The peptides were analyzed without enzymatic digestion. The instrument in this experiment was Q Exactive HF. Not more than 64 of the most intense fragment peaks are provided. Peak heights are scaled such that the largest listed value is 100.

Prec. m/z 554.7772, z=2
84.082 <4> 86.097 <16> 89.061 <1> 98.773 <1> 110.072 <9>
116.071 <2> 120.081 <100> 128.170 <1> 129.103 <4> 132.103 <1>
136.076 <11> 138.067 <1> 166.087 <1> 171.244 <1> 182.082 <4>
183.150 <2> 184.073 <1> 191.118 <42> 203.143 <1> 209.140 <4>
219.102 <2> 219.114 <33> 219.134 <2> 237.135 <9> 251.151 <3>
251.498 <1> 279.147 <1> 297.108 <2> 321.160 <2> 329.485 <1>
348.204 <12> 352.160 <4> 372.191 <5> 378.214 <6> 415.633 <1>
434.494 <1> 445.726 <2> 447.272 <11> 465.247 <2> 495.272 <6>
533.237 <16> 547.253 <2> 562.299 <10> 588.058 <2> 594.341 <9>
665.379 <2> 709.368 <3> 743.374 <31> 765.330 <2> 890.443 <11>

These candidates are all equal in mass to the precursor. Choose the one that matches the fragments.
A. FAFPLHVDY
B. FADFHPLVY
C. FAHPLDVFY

Pick A, FAFPLHVDY. Matching b and y ions: 8 for A, 4 for B and 4 for C.

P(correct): 99%
What each peak is: 86.10 (imm(L/I)), 110.07 (imm(H)), 120.08 (imm(F)), 136.08 (imm(Y)), 182.08 (y1), 191.12 (a2), 209.14 (int(HV-CO)), 219.11 (b2), 237.14 (int(HV)), 251.15 (int(LH)), 297.11 (y2), 348.20 (int(PLH)), 352.16 (int(HVD)), 372.19 (y6(2+)), 445.73 (y7(2+)), 447.27 (int(PLHV)), 465.25 (int(LHVD)), 495.27 (int(FPLH)), 533.24 (y4), 562.30 (int(PLHVD)), 743.37 (y6), 890.44 (y7)